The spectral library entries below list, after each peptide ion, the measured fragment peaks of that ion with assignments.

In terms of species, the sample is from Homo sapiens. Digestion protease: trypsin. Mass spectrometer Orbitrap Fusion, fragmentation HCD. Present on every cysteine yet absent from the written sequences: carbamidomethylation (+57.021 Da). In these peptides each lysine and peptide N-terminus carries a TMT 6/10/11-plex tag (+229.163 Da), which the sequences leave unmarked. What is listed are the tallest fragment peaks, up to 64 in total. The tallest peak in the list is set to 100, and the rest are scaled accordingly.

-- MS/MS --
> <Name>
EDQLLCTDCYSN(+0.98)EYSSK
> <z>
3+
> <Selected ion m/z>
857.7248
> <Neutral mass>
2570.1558
133.042 : 39 [imm C(cam)] | 136.075 : 79 [imm Y] | 171.076 : 7
199.071 : 4 [internal TD-18] | 203.066 : 11 [internal SN(+0.98)] | 217.081 : 14 [internal TD]
226.270 : 18 | 230.169 : 45 [whole tag] | 245.076 : 5 [internal N(+0.98)E]
248.180 : 10 | 251.101 : 4 [internal YS] | 262.086 : 8 [internal CT]
268.091 : 6 | 274.122 : 4 [internal LC] | 276.064 : 7 [internal DC]
286.103 : 9 | 296.106 : 9 [internal CY-28] | 304.113 : 4
324.100 : 4 [internal CY] | 332.109 : 7 [internal SN(+0.98)E] | 358.192 : 4
359.102 : 6 [internal CTD-18] | 359.211 : 7 [b1] | 376.275 : 34 [y1]
377.110 : 19 [internal CTD] | 414.736 : 4 | 446.131 : 9
449.167 : 4 | 463.307 : 35 [y2] | 474.237 : 35 [b2]
514.299 : 6 | 550.338 : 67 [y3] | 574.302 : 7 [a3]
602.295 : 63 [b3] | 687.384 : 21 [a4] | 688.379 : 4
713.401 : 74 [y4] | 715.380 : 100 [b4] | 730.365 : 4
800.476 : 11 | 801.460 : 6 | 824.438 : 5 [y5-18]
827.466 : 4 | 828.464 : 83 [b5] | 830.453 : 10
842.440 : 25 [y5] | 843.456 : 8 | 897.483 : 7
940.453 : 4 [y6-17] | 957.471 : 28 [y6] | 959.492 : 4
960.493 : 10 [a6] | 988.497 : 25 [b6] | 1026.486 : 6 [y7-18]
1044.503 : 35 [y7] | 1089.544 : 7 [b7] | 1187.550 : 4 [b8-17]
1204.567 : 25 [b8] | 1206.566 : 6 | 1207.568 : 9 [y8]
1273.580 : 12 | 1336.593 : 6 | 1364.593 : 7 [b9]
1367.571 : 4
Confidence: high

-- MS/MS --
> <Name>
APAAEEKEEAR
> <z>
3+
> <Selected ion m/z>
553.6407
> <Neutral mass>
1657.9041
141.102 : 8 [internal PA-28] | 158.092 : 13 [y1-17] | 169.097 : 10 [internal PA]
173.149 : 7 | 175.118 : 50 [y1] | 175.156 : 5
176.159 : 6 | 186.152 : 5 | 188.159 : 5
226.263 : 14 | 229.128 : 8 [y2-17] | 230.169 : 100 [whole tag]
240.134 : 5 [internal PAA] | 246.155 : 63 [y2] | 248.180 : 23
273.211 : 42 [a1] | 300.206 : 4 | 301.206 : 54 [b1]
375.197 : 14 [y3] | 431.251 : 13 [y5^2] | 469.296 : 22 [b3]
487.310 : 4 [internal EK] | 495.773 : 10 [y6^2] | 512.337 : 4 [a4]
540.333 : 15 [b4] | 564.340 : 4 | 578.341 : 13 [b7^2]
595.812 : 6 [y8^2] | 607.256 : 5 | 616.343 : 5 [internal EEK]
628.863 : 8 | 631.328 : 4 [y9^2] | 631.834 : 5 [y9^2 M+1]
642.857 : 16 [b8^2] | 669.375 : 10 [b5] | 679.857 : 79 [y10^2]
693.385 : 10 | 707.381 : 33 [b9^2] | 715.373 : 13
742.889 : 11 | 745.392 : 5 [internal EEKE] | 750.894 : 10
751.396 : 46 | 751.896 : 51 | 798.413 : 4 [b6]
945.465 : 4 | 984.512 : 6 | 1085.558 : 5
1086.586 : 4 | 1113.556 : 4 | 1119.566 : 5
1184.585 : 7 | 1185.558 : 4 | 1200.602 : 4
1201.591 : 15 | 1202.590 : 17 | 1204.589 : 15
1261.644 : 4 [y9] | 1273.618 : 4 | 1344.646 : 13
1346.667 : 11 | 1348.673 : 8 | 1350.650 : 6
1351.686 : 8
Confidence: high

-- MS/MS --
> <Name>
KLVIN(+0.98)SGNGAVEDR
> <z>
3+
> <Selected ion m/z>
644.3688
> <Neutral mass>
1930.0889
136.075 : 3 | 158.092 : 3 [y1-17] | 173.149 : 3
175.118 : 20 [y1] | 176.159 : 2 | 188.159 : 2
226.270 : 3 | 230.169 : 29 [whole tag] | 248.180 : 5
280.220 : 4 | 290.145 : 7 [y2] | 294.217 : 5 [b1^2]
317.201 : 2 | 331.217 : 8 | 336.761 : 8
350.758 : 13 [b2^2] | 359.211 : 29 | 376.275 : 7
386.295 : 8 | 400.293 : 15 [b3^2] | 400.545 : 2
430.290 : 3 | 442.835 : 2 | 443.231 : 3
444.301 : 8 | 456.833 : 5 [b4^2] | 465.842 : 3
472.296 : 31 | 514.347 : 17 [b5^2] | 529.315 : 19
530.334 : 4 | 545.349 : 10 | 555.332 : 18
558.343 : 4 | 572.360 : 8 | 573.343 : 100
587.429 : 2 [b1] | 598.372 : 2 | 600.353 : 7
601.368 : 3 | 612.351 : 3 | 616.384 : 23
626.369 : 15 | 629.382 : 4 | 646.308 : 2 [y6]
659.431 : 6 | 664.344 : 3 | 671.905 : 4 [b9^2]
707.426 : 4 [b10^2] | 730.464 : 2 | 799.574 : 2 [b3]
817.376 : 2 [y8] | 869.570 : 2 | 873.568 : 2
886.985 : 3 | 887.504 : 3 | 887.986 : 4
904.409 : 17 [y9] | 1019.434 : 9 [y10] | 1129.679 : 3
1130.658 : 3 | 1131.680 : 3 | 1132.525 : 3 [y11]
1133.640 : 3
Confidence: high

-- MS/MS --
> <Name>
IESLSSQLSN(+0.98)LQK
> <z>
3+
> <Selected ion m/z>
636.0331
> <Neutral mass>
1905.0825
120.080 : 49 | 136.075 : 25 | 143.117 : 6
157.061 : 6 [internal SS-18] | 159.091 : 6 | 172.097 : 7
175.070 : 5 [internal SS] | 175.088 : 6 | 175.118 : 15
183.112 : 7 [internal SL-18] | 197.127 : 8 | 201.122 : 22 [internal SL]
216.097 : 15 [internal SQ] | 226.256 : 14 | 226.288 : 10
230.169 : 87 [whole tag] | 244.158 : 7 [y2-17^2] | 248.180 : 55
270.143 : 7 [internal SLS-18] | 277.080 : 9 | 288.155 : 6 [internal SLS]
315.258 : 6 [a1] | 343.254 : 10 [b1] | 371.220 : 8
376.212 : 5 | 376.274 : 100 [y1] | 380.226 : 13
406.233 : 5 | 472.292 : 19 [b2] | 473.315 : 10
486.317 : 5 | 487.303 : 18 [y2-17] | 504.333 : 73 [y2]
504.426 : 5 | 506.283 : 5 | 513.308 : 5
514.298 : 5 | 541.316 : 12 [b3-18] | 559.327 : 49 [b3]
600.391 : 6 [y3-17] | 617.416 : 38 [y3] | 644.404 : 11
651.348 : 6 | 654.398 : 6 [b4-18] | 672.409 : 59 [b4]
693.365 : 5 | 708.356 : 6 | 715.425 : 6 [y4-17]
732.438 : 30 [y4] | 733.458 : 6 | 741.431 : 19 [b5-18]
759.441 : 35 [b5] | 801.453 : 9 | 818.447 : 9
819.473 : 38 [y5] | 828.464 : 24 [b6-18] | 829.454 : 7
845.498 : 5 | 846.475 : 21 [b6] | 863.499 : 10
867.371 : 6 | 946.538 : 14 [a7] | 956.518 : 16 [b7-18]
974.535 : 33 [b7]
Confidence: high

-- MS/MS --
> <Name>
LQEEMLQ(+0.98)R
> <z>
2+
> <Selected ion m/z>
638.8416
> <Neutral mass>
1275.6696
136.075 : 3 | 154.061 : 4 | 157.108 : 3 [y1-18]
158.092 : 14 [y1-17] | 166.062 : 3 | 172.072 : 4
173.149 : 5 | 175.118 : 100 [y1] | 175.156 : 4
186.153 : 6 | 188.159 : 8 | 215.139 : 5 [internal LQ(+0.98)-28]
217.136 : 4 | 226.271 : 18 | 229.165 : 4
230.170 : 82 [whole tag] | 235.117 : 5 | 243.134 : 4 [internal LQ(+0.98)]
248.180 : 26 | 258.108 : 6 [internal QE] | 269.124 : 9
287.133 : 9 [y2-17] | 304.160 : 5 [y2] | 315.259 : 23 [a1]
343.252 : 23 [b1] | 370.124 : 4 | 376.274 : 10
387.150 : 8 [internal QEE] | 390.130 : 5 [internal EEM] | 400.219 : 10 [y3-17]
417.243 : 7 [y3] | 443.316 : 4 [a2] | 471.313 : 17 [b2]
518.183 : 4 | 538.251 : 4 | 539.343 : 6
548.285 : 18 [y4] | 572.344 : 9 | 600.354 : 26 [b3]
630.334 : 7 [prec-17^2] | 677.326 : 15 [y5] | 686.368 : 12
701.406 : 11 [a4] | 729.396 : 79 [b4] | 799.448 : 5
806.369 : 10 [y6] | 832.444 : 14 [a5] | 859.455 : 3
860.438 : 49 [b5] | 868.468 : 4 | 887.479 : 4
914.512 : 3 | 916.405 : 5 [y7-18] | 917.397 : 7 [y7-17]
934.424 : 24 [y7] | 945.533 : 4 | 973.516 : 14 [b6]
1047.510 : 16 | 1101.526 : 7 | 1102.536 : 20
1103.516 : 12 | 1104.528 : 13 | 1118.549 : 24
1119.550 : 67
Confidence: high